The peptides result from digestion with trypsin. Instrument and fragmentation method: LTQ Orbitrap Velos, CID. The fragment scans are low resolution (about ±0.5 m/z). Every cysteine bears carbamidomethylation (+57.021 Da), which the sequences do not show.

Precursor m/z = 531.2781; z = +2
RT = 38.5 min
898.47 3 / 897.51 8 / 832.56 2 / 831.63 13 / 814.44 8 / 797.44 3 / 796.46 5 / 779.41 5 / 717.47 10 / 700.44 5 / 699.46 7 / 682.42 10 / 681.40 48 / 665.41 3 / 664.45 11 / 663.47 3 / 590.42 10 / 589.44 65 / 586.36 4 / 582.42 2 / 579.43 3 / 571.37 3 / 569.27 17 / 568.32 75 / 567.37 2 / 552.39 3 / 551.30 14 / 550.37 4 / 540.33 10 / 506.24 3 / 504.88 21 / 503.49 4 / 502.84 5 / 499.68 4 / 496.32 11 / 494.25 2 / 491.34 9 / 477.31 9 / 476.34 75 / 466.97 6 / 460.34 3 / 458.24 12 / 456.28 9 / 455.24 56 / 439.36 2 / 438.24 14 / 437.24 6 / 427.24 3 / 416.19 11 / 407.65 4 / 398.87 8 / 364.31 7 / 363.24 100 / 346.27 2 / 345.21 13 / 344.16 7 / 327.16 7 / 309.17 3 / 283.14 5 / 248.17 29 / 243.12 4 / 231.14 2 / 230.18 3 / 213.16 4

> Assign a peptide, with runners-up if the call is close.
ETNQLLDTK, 99%

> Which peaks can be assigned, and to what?
b2-18 213.16 | y2 248.17 | b3-18 327.16 | b3 345.21 | y3 363.24 | y3+i 364.31 | y7^2 416.19 | b4-18 455.24 | y4 476.34 | y4+i 477.31 | b5-18 568.32 | y5-18 571.37 | b5 586.36 | y5 589.44 | y5+i 590.42 | b6-18 681.40 | y6 717.47 | b7-18 796.46 | y7 831.63 | y7+i 832.56 | b8-18 897.51